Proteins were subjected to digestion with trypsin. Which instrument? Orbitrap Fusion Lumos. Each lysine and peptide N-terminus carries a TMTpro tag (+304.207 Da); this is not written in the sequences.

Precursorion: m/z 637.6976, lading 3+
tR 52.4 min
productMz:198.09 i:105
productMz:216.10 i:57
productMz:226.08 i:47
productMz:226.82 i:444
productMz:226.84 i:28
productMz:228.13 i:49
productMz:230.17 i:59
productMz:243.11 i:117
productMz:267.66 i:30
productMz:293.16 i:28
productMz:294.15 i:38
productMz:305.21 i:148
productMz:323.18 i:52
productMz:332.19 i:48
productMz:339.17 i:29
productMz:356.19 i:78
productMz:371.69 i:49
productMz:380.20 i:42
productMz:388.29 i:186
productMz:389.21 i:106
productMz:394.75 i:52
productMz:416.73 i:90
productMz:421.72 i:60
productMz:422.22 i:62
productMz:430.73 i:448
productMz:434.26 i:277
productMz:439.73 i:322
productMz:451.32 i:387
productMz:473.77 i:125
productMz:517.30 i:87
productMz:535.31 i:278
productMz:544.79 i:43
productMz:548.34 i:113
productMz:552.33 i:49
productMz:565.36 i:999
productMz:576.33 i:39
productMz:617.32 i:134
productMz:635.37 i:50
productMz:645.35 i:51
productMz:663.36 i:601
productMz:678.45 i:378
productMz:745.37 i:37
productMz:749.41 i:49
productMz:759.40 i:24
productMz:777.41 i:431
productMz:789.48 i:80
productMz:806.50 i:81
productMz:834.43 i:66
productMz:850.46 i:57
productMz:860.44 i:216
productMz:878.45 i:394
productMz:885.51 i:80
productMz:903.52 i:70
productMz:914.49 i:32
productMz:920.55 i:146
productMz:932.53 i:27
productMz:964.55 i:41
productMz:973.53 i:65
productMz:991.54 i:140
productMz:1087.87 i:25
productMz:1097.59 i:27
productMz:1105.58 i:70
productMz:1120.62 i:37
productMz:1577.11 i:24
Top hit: ETQNTLNQLNK
How sure: 0.99
Elemental formula: C69[13C]14H141N19[15N]4O27 | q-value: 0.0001 | Precursor neutral mass: 1910.071 Da | Stretches of unproven order: none
Annotated peaks: 198.09: internal NT-H2O; 216.10: internal NT; 228.13: internal LN; 243.11: internal QN; 305.21: cleaved tag; 356.19: internal LNQ; 434.26: b1; 451.32: y1; 517.30: b2-H2O; 535.31: b2; 548.34: y2-NH3; 565.36: y2; 635.37: a3; 645.35: b3-H2O; 663.36: b3; 678.45: y3; 749.41: a4; 759.40: b4-H2O; 777.41: b4; 789.48: y4-NH3; 806.50: y4; 850.46: a5; 860.44: b5-H2O; 878.45: b5; 903.52: y5-NH3; 920.55: y5; 973.53: b6-H2O; 991.54: b6; 1105.58: b7